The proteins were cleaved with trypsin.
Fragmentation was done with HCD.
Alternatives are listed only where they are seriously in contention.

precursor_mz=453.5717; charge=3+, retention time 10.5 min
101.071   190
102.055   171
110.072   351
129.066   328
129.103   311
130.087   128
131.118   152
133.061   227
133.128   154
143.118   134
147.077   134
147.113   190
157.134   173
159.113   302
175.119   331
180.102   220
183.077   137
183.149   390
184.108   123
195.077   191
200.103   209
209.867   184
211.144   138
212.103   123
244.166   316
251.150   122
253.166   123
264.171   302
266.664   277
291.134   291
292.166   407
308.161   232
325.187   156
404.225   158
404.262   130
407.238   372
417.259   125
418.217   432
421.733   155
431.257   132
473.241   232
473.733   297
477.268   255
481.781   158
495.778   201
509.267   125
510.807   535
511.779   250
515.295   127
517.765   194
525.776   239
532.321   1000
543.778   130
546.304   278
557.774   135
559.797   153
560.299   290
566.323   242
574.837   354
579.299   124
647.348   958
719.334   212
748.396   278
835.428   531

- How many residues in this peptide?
  13 residues long.

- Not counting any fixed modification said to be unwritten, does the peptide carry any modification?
  Nope.

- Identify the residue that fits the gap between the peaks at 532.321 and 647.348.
  The separation is 115.027, consistent with aspartate (D) at residue mass 115.027.

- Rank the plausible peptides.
  NPIAQSTDGARTK (0.99)

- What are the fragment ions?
  147.11	y(1)
404.26	y(3)
532.32	y(5)
266.66	y(5)++
647.35	y(6)
748.40	y(7)
835.43	y(8)
418.22	y(8)++
517.77	y(10)++
212.10	b(2)
325.19	b(3)
129.10	y(1)-H2O
130.09	y(1)-NH3
515.30	y(5)-NH3
473.24	y(9)-H2O++
473.73	y(9)-NH3++
195.08	b(2)-NH3
308.16	b(3)-NH3
184.11	a(2)
101.07	immonium Q

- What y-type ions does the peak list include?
  y1, y3, y5, y6, y7, y8 and y10.